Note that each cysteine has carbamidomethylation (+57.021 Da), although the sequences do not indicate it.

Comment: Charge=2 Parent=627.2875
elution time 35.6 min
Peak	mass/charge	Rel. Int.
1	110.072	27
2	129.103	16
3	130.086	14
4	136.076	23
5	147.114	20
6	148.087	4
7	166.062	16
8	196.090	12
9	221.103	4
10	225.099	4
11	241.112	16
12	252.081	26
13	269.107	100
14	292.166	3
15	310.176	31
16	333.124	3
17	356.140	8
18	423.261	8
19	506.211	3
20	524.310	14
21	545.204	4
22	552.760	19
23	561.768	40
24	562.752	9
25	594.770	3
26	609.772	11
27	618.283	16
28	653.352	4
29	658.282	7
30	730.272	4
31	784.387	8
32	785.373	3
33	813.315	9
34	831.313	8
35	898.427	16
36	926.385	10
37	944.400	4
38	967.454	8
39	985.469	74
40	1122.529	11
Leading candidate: MHSNMETLYK (confidence 0.99)
Elemental formula: C53H84N14O17S2 | Theoretical neutral mass: 1252.5580 Da | Precursor error: +1.9 ppm | Taxon: Homo sapiens | Order taken from the database: none
Assignments: 269.11 = b(2), 985.47 = y(8), 561.77 = y(9)²⁺, 310.18 = y(2), 110.07 = immonium H, 136.08 = immonium Y, 147.11 = y(1), 552.76 = y(9)-H2O²⁺, 241.11 = a(2), 129.10 = y(1)-H2O, 618.28 = prec-H2O²⁺, 130.09 = y(1)-NH3, 524.31 = y(4), 1122.53 = y(9), 926.39 = b(8)-H2O, 356.14 = b(3), 967.45 = y(8)-H2O, 784.39 = y(6), 831.31 = b(7), 423.26 = y(3), 225.10 = internal-HS, 944.40 = b(8), 653.35 = y(5), 730.27 = b(6), 292.17 = y(2)-H2O, 333.12 = internal-SNM

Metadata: The biological material was derived from Homo sapiens. Fragmentation method: HCD.